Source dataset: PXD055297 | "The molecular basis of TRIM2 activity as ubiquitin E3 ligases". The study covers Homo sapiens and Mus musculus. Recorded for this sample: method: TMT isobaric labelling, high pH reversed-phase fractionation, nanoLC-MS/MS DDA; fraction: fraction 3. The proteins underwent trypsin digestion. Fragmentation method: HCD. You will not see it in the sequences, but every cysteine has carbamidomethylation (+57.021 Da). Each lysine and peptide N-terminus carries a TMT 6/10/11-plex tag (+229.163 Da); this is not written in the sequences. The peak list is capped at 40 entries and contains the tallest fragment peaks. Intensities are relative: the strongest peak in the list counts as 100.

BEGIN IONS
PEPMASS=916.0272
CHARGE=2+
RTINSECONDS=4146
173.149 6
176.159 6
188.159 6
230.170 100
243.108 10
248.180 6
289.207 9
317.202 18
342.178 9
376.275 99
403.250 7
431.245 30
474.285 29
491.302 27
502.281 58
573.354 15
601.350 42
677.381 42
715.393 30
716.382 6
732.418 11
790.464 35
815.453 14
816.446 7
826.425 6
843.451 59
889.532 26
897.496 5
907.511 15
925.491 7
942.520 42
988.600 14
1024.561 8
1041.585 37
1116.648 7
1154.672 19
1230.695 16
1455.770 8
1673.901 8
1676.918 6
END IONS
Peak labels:
* 376.275 = y1 +K
* 491.302 = y2 +D
* 677.381 = y3 +W
* 790.464 = y4 +L
* 889.532 = y5 +V
* 988.600 = y6 +V
* 1230.695 = y8 +NQ
* 317.202 = b1 +S
* 431.245 = b2 +N
* 502.281 = b3 +A
* 601.350 = b4 +V
* 715.393 = b5 +N
* 843.451 = b6 +Q
* 942.520 = b7 +V
* 1041.585 = b8 +V
* 1154.672 = b9 +L
* 1455.770 = b11 +WD
* 826.425 = b6-NH3
* 925.491 = b7-NH3
* 1024.561 = b8-NH3
* 289.207 = a1
* 403.250 = a2
* 474.285 = a3
* 573.354 = a4
* 815.453 = a6
* 907.511 = precursor-NH3++
* 243.108 = NQ internal
* 342.178 = VNQ internal
* 230.170 = intact tag
Potential peptides: {"SNAVNQVVLWDK": "99%"}
Chemical formula: C77[13C]8H137N19[15N]2O23
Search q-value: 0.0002
Protein match: Adipocyte-related X-chromosome expressed sequence 1 (Arxes1, C0HK79)
Location: 97-108
Species: Mus musculus
Observed mass: 1830.040 Da